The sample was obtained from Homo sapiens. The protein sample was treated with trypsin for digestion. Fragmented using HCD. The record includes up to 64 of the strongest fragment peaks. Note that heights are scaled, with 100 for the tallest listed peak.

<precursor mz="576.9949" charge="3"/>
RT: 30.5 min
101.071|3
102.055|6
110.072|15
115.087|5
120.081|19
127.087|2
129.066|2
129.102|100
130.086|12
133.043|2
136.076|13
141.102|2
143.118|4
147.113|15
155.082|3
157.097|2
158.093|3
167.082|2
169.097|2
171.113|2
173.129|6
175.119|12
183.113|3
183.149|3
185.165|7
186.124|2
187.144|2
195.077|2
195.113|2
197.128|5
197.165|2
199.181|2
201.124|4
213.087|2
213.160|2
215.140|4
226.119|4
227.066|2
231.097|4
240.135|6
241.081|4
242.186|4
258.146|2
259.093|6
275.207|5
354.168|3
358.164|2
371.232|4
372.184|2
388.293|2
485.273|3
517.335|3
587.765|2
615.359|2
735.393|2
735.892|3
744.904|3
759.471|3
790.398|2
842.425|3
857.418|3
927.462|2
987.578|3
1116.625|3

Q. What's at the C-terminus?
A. K, lysine.

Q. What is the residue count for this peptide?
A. 14 residues.

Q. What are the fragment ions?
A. {"147.113": "y1", "275.207": "y2", "388.293": "y3", "517.335": "y4", "759.471": "y6", "987.578": "y8", "1116.625": "y9", "615.359": "y10++", "242.186": "b2", "371.232": "b3", "857.418": "b7", "129.102": "y1-H2O", "130.086": "y1-NH3", "735.393": "y12-H2O++", "735.892": "y12-NH3++", "102.055": "imm E"}

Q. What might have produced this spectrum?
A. IKEELEDLNKEIKK
Confidence in the match: 99%

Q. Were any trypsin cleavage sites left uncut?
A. missed=3; after K2, K10 and K13.

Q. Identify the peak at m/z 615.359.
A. Peak at m/z 615.359, assigned y10++: the last 10 residues (LEDLNKEIKK), charge 2+.

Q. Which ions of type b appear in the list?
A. b2, b3 and b7.

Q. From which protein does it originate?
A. Syntaxin-2 (STX2, P32856), residues 70 to 83.